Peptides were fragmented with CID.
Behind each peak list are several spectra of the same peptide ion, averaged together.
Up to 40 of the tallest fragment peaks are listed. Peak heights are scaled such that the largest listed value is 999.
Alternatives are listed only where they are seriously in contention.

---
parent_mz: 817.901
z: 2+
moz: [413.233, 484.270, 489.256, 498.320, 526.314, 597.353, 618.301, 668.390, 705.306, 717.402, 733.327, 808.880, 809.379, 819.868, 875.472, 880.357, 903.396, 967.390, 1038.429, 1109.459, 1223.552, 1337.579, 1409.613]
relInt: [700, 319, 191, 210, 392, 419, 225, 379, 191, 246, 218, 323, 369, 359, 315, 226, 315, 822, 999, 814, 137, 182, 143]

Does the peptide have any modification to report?
Yes, specifically oxidation on M9.

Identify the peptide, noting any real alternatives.
  LLADLAASM[+15.9949]DEGDVAK, confident

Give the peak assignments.
  489.256 y5
  618.301 y6
  733.327 y7
  880.357 y8
  967.390 y9
  1038.429 y10
  1109.459 y11
  1337.579 y13
  413.233 b4
  526.314 b5
  597.353 b6
  668.390 b7
  903.396 y9-CH4SO
  498.320 a5
  808.880 parent-H2O 2+
  809.379 parent-NH3 2+

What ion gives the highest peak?
m/z 1038.429, ion y10, the last 10 residues (ASMDEGDVAK), charge 1+.

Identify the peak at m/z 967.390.
m/z 967.390 represents y9, namely the last 9 residues (SMDEGDVAK), charge 1+.